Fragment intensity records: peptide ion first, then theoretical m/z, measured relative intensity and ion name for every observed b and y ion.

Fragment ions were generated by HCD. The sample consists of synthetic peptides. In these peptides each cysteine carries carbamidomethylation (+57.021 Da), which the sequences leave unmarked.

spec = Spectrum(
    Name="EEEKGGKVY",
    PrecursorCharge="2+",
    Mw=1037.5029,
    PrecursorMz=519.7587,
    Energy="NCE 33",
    mz_array=[182.08, 259.09, 281.15, 326.19, 390.72, 429.22, 523.29, 630.27, 651.38, 758.37, 780.43, 857.44],
    intensity_array=[999, 210, 280, 80, 180, 300, 270, 120, 260, 490, 250, 180],
    assignment=["y1", "b2", "y2", "y6 2+", "y7 2+", "b8 2+", "y5", "b6", "y6", "b7", "y7", "b8"]
)

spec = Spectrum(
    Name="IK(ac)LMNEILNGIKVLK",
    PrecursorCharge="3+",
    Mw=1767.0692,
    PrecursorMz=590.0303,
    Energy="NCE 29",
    mz_array=[147.11, 260.20, 284.20, 386.26, 442.80, 620.88, 657.47, 686.41, 742.95, 771.41, 771.51, 828.00, 997.68],
    intensity_array=[230, 80, 629, 80, 100, 100, 240, 360, 999, 380, 360, 380, 80],
    assignment=["y1", "y2", "b2", "y7 2+", "y8 2+", "y11 2+", "y6", "y12 2+", "y13 2+", "b6", "y7", "y14 2+", "y9"]
)

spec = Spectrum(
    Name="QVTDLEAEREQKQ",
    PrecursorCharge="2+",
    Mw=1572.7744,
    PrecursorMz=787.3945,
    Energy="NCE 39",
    mz_array=[147.08, 228.13, 275.17, 329.18, 403.23, 444.21, 532.27, 557.29, 565.79, 586.28, 623.31, 650.31, 673.83, 686.34, 688.37, 714.36, 817.42, 888.45, 1017.50, 1042.52, 1130.58, 1171.56, 1245.61, 1299.62, 1346.65, 1427.71, 1445.72],
    intensity_array=[239, 380, 253, 84, 42, 98, 28, 84, 42, 42, 28, 14, 28, 28, 295, 42, 197, 788, 732, 28, 676, 56, 380, 84, 999, 14, 56],
    assignment=["y1", "b2", "y2", "b3", "y3", "b4", "y4", "b5", "y9 2+", "b10 2+", "y10 2+", "b11 2+", "y11 2+", "b6", "y5", "b12 2+", "y6", "y7", "y8", "b9", "y9", "b10", "y10", "b11", "y11", "b12", "y12"]
)

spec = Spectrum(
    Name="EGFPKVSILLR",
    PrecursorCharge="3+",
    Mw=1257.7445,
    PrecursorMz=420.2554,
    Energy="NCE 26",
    mz_array=[175.12, 187.07, 201.15, 257.69, 288.20, 301.21, 401.29, 414.79, 463.31, 514.37, 536.85, 565.36, 601.40, 700.47, 745.39, 828.57],
    intensity_array=[90, 30, 80, 30, 410, 10, 999, 150, 460, 200, 80, 80, 270, 140, 20, 20],
    assignment=["y1", "b2", "y3 2+", "y4 2+", "y2", "y5 2+", "y3", "y7 2+", "y8 2+", "y4", "y9 2+", "y10 2+", "y5", "y6", "b7", "y7"]
)

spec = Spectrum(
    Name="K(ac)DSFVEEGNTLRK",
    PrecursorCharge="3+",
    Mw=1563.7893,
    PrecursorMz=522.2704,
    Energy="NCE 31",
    mz_array=[147.11, 259.18, 286.14, 303.21, 310.16, 316.20, 344.71, 373.17, 374.68, 409.23, 416.30, 439.20, 473.75, 517.35, 520.24, 523.29, 596.82, 619.31, 631.39, 640.34, 688.41, 697.85, 748.35, 817.45, 934.42, 946.50, 1045.56],
    intensity_array=[60, 40, 490, 80, 10, 60, 260, 260, 30, 200, 150, 10, 240, 270, 270, 400, 270, 250, 180, 999, 769, 839, 140, 559, 10, 579, 180],
    assignment=["y1", "y4 2+", "b2", "y2", "b5 2+", "y5 2+", "y6 2+", "b3", "b6 2+", "y7 2+", "y3", "b7 2+", "y8 2+", "y4", "b4", "y9 2+", "y10 2+", "b5", "y5", "y11 2+", "y6", "y12 2+", "b6", "y7", "b8", "y8", "y9"]
)

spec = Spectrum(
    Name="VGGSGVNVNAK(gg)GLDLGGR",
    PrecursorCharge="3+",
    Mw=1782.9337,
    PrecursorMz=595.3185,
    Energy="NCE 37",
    mz_array=[157.10, 175.12, 214.12, 232.14, 289.16, 301.15, 358.17, 402.25, 457.24, 465.26, 500.78, 517.27, 571.28, 607.34, 630.36, 670.35, 687.38, 929.52, 1000.55, 1097.57, 1114.60, 1213.66, 1327.71],
    intensity_array=[260, 80, 210, 40, 200, 50, 110, 649, 40, 40, 30, 300, 60, 40, 140, 40, 999, 310, 400, 130, 609, 190, 220],
    assignment=["b2", "y1", "b3", "y2", "y3", "b4", "b5", "y4", "b6", "y8 2+", "y9 2+", "y5", "b7", "y11 2+", "y6", "b8", "y7", "y8", "y9", "b11", "y10", "y11", "y12"]
)

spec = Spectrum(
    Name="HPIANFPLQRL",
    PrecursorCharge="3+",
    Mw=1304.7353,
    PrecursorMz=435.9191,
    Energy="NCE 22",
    mz_array=[132.10, 235.12, 267.15, 288.20, 313.70, 340.68, 348.20, 387.24, 389.21, 416.26, 419.24, 529.35, 533.28, 587.83, 626.40, 680.35],
    intensity_array=[70, 60, 20, 20, 719, 20, 50, 80, 30, 240, 60, 290, 829, 20, 999, 440],
    assignment=["y1", "b2", "b5 2+", "y2", "y5 2+", "b6 2+", "b3", "y6 2+", "b7 2+", "y3", "b4", "y4", "b5", "b10 2+", "y5", "b6"]
)

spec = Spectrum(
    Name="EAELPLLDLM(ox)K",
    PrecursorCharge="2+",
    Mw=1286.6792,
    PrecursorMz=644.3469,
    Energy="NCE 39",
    mz_array=[147.11, 201.09, 294.15, 330.13, 407.23, 423.24, 522.26, 635.34, 748.43, 845.48, 958.56],
    intensity_array=[143, 999, 444, 872, 365, 222, 396, 460, 222, 840, 63],
    assignment=["y1", "b2", "y2", "b3", "y3", "y7 2+", "y4", "y5", "y6", "y7", "y8"]
)

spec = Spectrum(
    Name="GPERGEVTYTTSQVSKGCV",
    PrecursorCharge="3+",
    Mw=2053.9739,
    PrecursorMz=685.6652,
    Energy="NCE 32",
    mz_array=[118.09, 155.08, 278.12, 284.12, 335.14, 363.18, 413.71, 432.72, 440.23, 463.23, 495.24, 497.25, 545.76, 550.27, 596.29, 626.29, 639.80, 649.33, 725.36, 753.37, 777.39, 808.39, 826.41, 864.42, 889.44, 965.47, 969.45, 989.47, 1066.52, 1090.52, 1191.56, 1229.58, 1278.60, 1406.65],
    intensity_array=[150, 30, 130, 20, 80, 50, 160, 60, 60, 380, 150, 30, 140, 999, 20, 280, 30, 749, 390, 40, 230, 290, 549, 470, 70, 260, 80, 549, 150, 230, 110, 30, 70, 30],
    assignment=["y1", "b2", "y2", "b3", "y3", "b7 2+", "b8 2+", "y8 2+", "b4", "y4", "b9 2+", "b5", "b10 2+", "y5", "b11 2+", "b6", "b12 2+", "y6", "b7", "b14 2+", "y7", "y15 2+", "b8", "y8", "b17 2+", "y9", "b18 2+", "b9", "y10", "b10", "b11", "y11", "b12", "b13"]
)

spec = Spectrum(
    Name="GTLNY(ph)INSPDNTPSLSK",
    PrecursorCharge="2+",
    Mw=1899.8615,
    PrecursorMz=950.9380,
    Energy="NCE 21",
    mz_array=[147.11, 234.14, 347.23, 386.20, 434.26, 531.31, 629.23, 632.36, 742.32, 746.40, 758.34, 815.36, 856.36, 861.43, 871.90, 922.43, 943.39, 958.48, 1045.52, 1155.47, 1159.56, 1269.51, 1272.64, 1370.56, 1515.67, 1629.72, 1667.73],
    intensity_array=[60, 170, 40, 60, 10, 519, 340, 130, 330, 100, 10, 320, 260, 20, 300, 40, 450, 999, 500, 60, 669, 70, 400, 200, 80, 40, 50],
    assignment=["y1", "y2", "y3", "b4", "y4", "y5", "b5", "y6", "b6", "y7", "y13 2+", "y14 2+", "b7", "y8", "y15 2+", "y16 2+", "b8", "y9", "y10", "b10", "y11", "b11", "y12", "b12", "y13", "y14", "b15"]
)

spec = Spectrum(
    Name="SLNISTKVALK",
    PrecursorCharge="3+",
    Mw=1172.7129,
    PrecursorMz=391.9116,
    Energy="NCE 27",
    mz_array=[147.11, 201.12, 260.20, 315.17, 330.23, 331.23, 373.74, 428.25, 430.28, 487.31, 543.85, 558.40, 659.45, 746.48, 859.56],
    intensity_array=[160, 240, 60, 70, 20, 100, 200, 10, 270, 719, 140, 60, 140, 999, 60],
    assignment=["y1", "b2", "y2", "b3", "y6 2+", "y3", "y7 2+", "b4", "y8 2+", "y9 2+", "y10 2+", "y5", "y6", "y7", "y8"]
)